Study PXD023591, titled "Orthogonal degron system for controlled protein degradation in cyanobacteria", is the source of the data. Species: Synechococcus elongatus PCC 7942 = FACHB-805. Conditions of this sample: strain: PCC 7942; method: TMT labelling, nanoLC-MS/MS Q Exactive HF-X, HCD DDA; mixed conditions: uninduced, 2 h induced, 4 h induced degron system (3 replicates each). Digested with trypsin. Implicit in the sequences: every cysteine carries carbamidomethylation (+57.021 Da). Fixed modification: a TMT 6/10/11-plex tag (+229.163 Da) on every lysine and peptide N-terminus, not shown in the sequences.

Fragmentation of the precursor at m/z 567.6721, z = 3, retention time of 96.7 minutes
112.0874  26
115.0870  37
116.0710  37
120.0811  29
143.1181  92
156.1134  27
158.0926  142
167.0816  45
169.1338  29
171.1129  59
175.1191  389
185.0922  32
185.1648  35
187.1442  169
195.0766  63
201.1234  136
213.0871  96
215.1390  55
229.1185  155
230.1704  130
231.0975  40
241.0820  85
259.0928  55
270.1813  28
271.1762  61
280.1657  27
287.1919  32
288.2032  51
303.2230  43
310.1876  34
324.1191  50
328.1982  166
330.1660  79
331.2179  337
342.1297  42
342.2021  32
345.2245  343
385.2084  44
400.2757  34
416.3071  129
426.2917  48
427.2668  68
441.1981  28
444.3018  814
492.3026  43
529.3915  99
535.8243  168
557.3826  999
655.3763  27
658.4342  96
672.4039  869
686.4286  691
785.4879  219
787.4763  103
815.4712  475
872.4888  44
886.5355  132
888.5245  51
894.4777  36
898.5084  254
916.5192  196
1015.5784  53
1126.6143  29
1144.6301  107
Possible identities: {"TIIEETIDLVGLR": 0.99}
Modifications: only the fixed ones | Formula: C73[13C]4H134N17[15N]O24 | Explained intensity: 90% | Bonds covered: 11 of 12 | Protein match: Nitrate import ATP-binding protein NrtC (nrtC, P38045) | Residues: 117-129 | Organism: Synechococcus elongatus | Observed mass: 1699.994 Da | Order not shown by the fragments: L9-V10
Matched peaks:
  175.1191 y1+
  288.2032 y2+
  345.2245 y3+
  672.4039 y6+
  785.4879 y7+
  886.5355 y8+
  1015.5784 y9+
  331.2179 b1+
  444.3018 b2+
  557.3826 b3+
  686.4286 b4+
  815.4712 b5+
  916.5192 b6+
  1144.6301 b8+
  158.0926 y1-NH3+
  271.1762 y2-NH3+
  328.1982 y3-NH3+
  427.2668 y4-NH3+
  655.3763 y6-NH3+
  426.2917 b2-H2O+
  898.5084 b6-H2O+
  1126.6143 b8-H2O+
  303.2230 a1+
  416.3071 a2+
  529.3915 a3+
  658.4342 a4+
  787.4763 a5+
  888.5245 a6+
  143.1181 int. GL-CO
  171.1129 int. GL
  187.1442 int. TI-CO
  201.1234 int. ID-CO
  213.0871 int. ET-H2O
  215.1390 int. TI
  229.1185 int. ID
  231.0975 int. ET
  241.0820 int. EE-H2O
  259.0928 int. EE
  270.1813 int. LVG
  330.1660 int. TID
  342.2021 int. IDL
  385.2084 int. DLVG
  112.0874 R-NH3 immonium
  230.1704 whole tag